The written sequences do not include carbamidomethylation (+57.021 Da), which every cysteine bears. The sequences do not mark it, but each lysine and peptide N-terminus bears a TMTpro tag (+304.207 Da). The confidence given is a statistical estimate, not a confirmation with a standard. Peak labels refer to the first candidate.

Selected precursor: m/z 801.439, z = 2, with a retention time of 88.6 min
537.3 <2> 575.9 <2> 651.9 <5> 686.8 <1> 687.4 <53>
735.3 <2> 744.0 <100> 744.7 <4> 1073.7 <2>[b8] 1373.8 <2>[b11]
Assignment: GAVLEEAVNDALP
Certainty: tentative
Neutral mass: 1600.863 Da

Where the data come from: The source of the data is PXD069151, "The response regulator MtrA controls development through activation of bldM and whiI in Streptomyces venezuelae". The sample was sourced from Streptomyces venezuelae. Recorded for this sample: strain: NRRL B-65442; material: mycelium from agar colonies; time: 5 days; mixed channels: wild type and mtrA deletion, each on MYM agar and R2YE agar; genome: NZ_CP018074.1. Proteins were proteolysed with trypsin. Instrument = Orbitrap Eclipse; fragmentation = CID. The fragment scans are low resolution (about ±0.5 m/z).